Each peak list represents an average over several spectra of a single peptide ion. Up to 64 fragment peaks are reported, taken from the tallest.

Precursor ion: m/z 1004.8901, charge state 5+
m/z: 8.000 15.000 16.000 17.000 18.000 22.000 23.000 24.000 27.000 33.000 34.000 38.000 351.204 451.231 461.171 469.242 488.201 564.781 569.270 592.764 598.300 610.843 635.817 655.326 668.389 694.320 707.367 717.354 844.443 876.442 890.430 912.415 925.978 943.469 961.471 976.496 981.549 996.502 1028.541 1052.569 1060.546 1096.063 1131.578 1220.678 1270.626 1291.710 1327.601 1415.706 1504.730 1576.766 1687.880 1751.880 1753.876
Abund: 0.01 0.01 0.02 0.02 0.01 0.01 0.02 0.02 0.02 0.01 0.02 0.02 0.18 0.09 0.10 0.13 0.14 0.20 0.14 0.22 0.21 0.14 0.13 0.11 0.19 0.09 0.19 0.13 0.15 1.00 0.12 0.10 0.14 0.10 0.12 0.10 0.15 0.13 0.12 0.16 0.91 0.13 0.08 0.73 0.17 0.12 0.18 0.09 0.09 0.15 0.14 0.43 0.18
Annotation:
m/z 668.389: y6
m/z 981.549: y9 +AEI
m/z 1220.678: y12 +PAA
m/z 610.843: y12 2+
m/z 1291.710: y13 +A
m/z 1751.880: y17
m/z 876.442: y17 2+
m/z 925.978: y18 2+ +V
m/z 976.496: y19 2+ +T
m/z 1060.546: y21 2+ +PA
m/z 707.367: y21 3+
m/z 1096.063: y22 2+ +A
m/z 1131.578: y23 2+ +A
m/z 1415.706: y29 2+
m/z 469.242: b6
m/z 943.469: b10
m/z 1270.626: b13 +QQA
m/z 1504.730: b15 +YA
m/z 1687.880: y17-CH4SO
m/z 844.443: y17-CH4SO 2+
m/z 1028.541: y21-CH4SO 2+
m/z 451.231: b6-H2O
m/z 598.300: b7-H2O
m/z 461.171: int. PSM[Oxidation]E
m/z 488.201: int. PMMQ
m/z 569.270: int. PAQSNA
m/z 655.326: int. PVMQQA
Leading candidate: AAPAASFPVMQQAYAAPMMQQPAQSNAAAPATVPSM[Oxidation]EAPAAAEISGHIVR
How sure: 90%
Mods: oxidation on M36
Molecular formula: C217H343N61O68S4
Share of listed intensity explained: 73%
Backbone bonds with an ion: 15 of 49
Protein: Biotin carboxyl carrier protein of acetyl-CoA carboxylase (accB, P0ABD8)
Protein positions: 35-84
Residues the ladder does not order: A1-S6, F7-M10, Q11-A13, Y14-A15, A16-Q21, P22-A27, P30-A31, P34-E37, P39-A41, A42-I44, S45-R50

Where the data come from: Organism(s): Escherichia coli. Note that fragmentation was by HCD.